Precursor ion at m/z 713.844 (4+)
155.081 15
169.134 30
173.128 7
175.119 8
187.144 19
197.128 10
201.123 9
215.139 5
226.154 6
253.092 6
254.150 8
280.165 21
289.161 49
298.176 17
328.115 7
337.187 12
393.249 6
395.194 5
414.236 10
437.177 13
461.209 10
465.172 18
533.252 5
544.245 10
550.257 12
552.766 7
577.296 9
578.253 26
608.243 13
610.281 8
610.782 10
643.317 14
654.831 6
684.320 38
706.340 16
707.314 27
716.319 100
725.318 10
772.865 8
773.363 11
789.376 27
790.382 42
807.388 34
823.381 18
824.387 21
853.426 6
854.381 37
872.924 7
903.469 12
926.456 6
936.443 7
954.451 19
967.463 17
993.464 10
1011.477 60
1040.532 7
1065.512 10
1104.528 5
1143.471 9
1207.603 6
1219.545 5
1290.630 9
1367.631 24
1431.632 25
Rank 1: KGDIYETFGPVTIPDDHLFVM(+15.99)GDNR - 99%
Formula: C127H190N32O41S
Calculated monoisotopic mass: 2851.3487 Da
Share of listed intensity explained: 90%
Bond coverage: 19 of 24
Protein match: Signal peptidase I (B9G79_14255, A0A1Z3NB23)
Position in protein: 185-209
Residues the ladder does not order: K1-I4, P14-D15, G22-D23
Annotation:
155.08: int(GP)
169.13: int(PV-CO)
173.13: int(VT-CO)
175.12: y1
187.14: int(TI-CO)
197.13: int(PV)
201.12: int(VT)
215.14: int(TI)
253.09: int(DH)
254.15: int(GPV)
280.17: int(PVT-H2O)
289.16: y2
298.18: int(PVT)
328.12: int(PDD)
395.19: b7-H2O++
414.24: b4
461.21: y4
465.17: int(PDDH)
544.25: y9-NH3++
552.77: y9++
577.30: b5
578.25: int(PDDHL)
608.24: y5
610.28: y10++
610.78: y10++ M+1
643.32: y6-CH4SO
654.83: b12++
684.32: y12-CH4SO++
706.34: b6
707.31: y6
716.32: y12++
772.87: y13++
773.36: y13++ M+1
789.38: b7-H2O
790.38: y7-CH4SO
807.39: b7
823.38: y14++
854.38: y7
872.92: y15++
903.47: y8-CH4SO
926.46: a8
936.44: b8-H2O
954.45: b8
967.46: y8
993.46: b9-H2O
1011.48: b9
1040.53: y9-CH4SO
1065.51: y19-NH3++
1104.53: y9
1207.60: b11
1219.55: y10
1290.63: b12-H2O
1367.63: y12-CH4SO
1431.63: y12

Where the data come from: Experimental condition: organism: Bdellovibrio bacteriovorus; material: cells; extract: whole cell extract; method: Q Exactive, HCD, 120 min gradient. Digested with trypsin. Fragmentation type: HCD.